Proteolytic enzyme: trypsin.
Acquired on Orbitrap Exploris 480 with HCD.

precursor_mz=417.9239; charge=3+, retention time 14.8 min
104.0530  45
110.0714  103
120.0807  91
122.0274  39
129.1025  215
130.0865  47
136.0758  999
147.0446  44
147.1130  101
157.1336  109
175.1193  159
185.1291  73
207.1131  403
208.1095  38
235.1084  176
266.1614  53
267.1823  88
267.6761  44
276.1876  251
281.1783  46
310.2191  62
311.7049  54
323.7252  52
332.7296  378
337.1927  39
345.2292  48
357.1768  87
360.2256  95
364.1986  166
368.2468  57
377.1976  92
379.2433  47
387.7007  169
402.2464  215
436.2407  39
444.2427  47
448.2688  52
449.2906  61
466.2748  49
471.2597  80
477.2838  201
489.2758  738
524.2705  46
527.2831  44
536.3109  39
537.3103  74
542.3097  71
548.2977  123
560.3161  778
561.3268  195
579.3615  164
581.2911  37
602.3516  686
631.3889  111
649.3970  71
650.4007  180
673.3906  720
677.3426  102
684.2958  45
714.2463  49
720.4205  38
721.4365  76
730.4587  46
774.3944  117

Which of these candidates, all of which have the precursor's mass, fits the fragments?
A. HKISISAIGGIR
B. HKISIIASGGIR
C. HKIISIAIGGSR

Pick B, HKISIIASGGIR. b and y ion matches: 8 for A, 10 for B and 7 for C.

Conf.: almost certain
Fragment annotation: imm(H) (110.0714), y1 (175.1193), b2 (266.1614), b5-H2O++ (281.1783), y3 (345.2292), b3 (379.2433), y4 (402.2464), b4-H2O (448.2688), b4 (466.2748), y5-H2O (471.2597), y5 (489.2758), y6-H2O (542.3097), y6 (560.3161), b5 (579.3615), y7 (673.3906)